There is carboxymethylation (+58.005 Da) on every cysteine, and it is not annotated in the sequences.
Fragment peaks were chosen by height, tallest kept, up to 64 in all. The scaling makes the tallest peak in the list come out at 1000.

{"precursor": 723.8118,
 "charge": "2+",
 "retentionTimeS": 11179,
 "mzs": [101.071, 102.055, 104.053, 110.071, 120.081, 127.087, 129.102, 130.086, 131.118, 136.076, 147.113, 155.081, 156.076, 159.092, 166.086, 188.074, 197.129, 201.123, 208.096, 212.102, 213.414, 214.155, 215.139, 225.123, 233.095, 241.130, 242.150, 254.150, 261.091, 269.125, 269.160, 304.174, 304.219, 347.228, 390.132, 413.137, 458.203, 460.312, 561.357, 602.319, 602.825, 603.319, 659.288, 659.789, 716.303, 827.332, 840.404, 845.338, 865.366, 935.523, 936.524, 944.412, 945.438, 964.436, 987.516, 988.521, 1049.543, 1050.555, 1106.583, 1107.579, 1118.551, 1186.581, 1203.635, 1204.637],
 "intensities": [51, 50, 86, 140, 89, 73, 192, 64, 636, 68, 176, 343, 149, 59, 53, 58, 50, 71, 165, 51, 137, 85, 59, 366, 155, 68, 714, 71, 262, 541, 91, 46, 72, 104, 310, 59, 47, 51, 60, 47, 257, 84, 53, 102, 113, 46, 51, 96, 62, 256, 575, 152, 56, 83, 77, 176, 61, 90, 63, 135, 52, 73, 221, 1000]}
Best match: MEEIVEGCTGALH
How sure: firm, 99%
Formula: C59H95N15O23S2 | Monoisotopic mass: 1445.6167 Da | Bonds covered: 8 of 12 | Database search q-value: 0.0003 | Termini: one end was not made by the enzyme | Stretches of unproven order: M1-E2, C8-A11
Marked peaks: immonium E = 102.055 | immonium M = 104.053 | immonium H = 110.071 | y1 = 156.076 | a2 = 233.095 | b2 = 261.091 | y2 = 269.160 | b3 = 390.132 | y6 = 659.288 | y7 = 716.303 | y8-18 = 827.332 | y8 = 845.338 | y9 = 944.412

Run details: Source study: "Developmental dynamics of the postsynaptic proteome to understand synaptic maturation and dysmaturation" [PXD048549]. Organisms in this study: Callithrix jacchus and Mus musculus. Sample conditions: health: normal; time: adult; extract: postsynaptic density fraction. enzyme=trypsin. Mass spectrometer Q Exactive HF-X, fragmentation HCD.